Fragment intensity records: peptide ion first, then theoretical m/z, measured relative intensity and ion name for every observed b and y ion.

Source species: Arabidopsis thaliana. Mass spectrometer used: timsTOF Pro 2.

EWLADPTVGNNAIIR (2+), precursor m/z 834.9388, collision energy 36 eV
316.129 98 b2
429.213 100 b3
500.250 78 b4
586.367 66 y5
615.277 59 b5
700.410 25 y6
757.432 61 y7
856.500 41 y8
912.446 33 b8
957.548 65 y9
1054.600 70 y10
1169.627 63 y11
1240.664 23 y12

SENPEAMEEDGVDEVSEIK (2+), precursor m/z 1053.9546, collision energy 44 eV
628.257 100 b6
759.298 37 b7
819.409 62 y7
975.499 62 y9
1090.526 91 y10
1132.410 73 b10
1288.500 11 b12
1348.611 87 y12
1479.652 67 y13

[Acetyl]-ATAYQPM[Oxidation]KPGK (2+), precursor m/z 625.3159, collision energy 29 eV
286.140 83 b3
301.187 62 y3
429.282 70 y4
449.203 76 b4
576.317 62 y5
673.370 100 y6
801.429 5 y7
964.492 41 y8
1035.529 26 y9

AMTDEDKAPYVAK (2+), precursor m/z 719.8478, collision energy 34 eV
480.282 52 y4
577.334 95 y5
776.466 39 y7
791.324 77 b7
862.361 29 b8
1122.477 61 b10
1221.546 17 b11
1236.611 51 y11
1292.583 100 b12

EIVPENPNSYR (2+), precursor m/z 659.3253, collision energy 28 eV
243.134 100 b2
338.182 45 y2
342.202 66 b3
539.257 55 y4
636.310 77 y5
682.341 37 b6
750.353 48 y6
879.396 28 y7
976.448 86 y8
1075.517 36 y9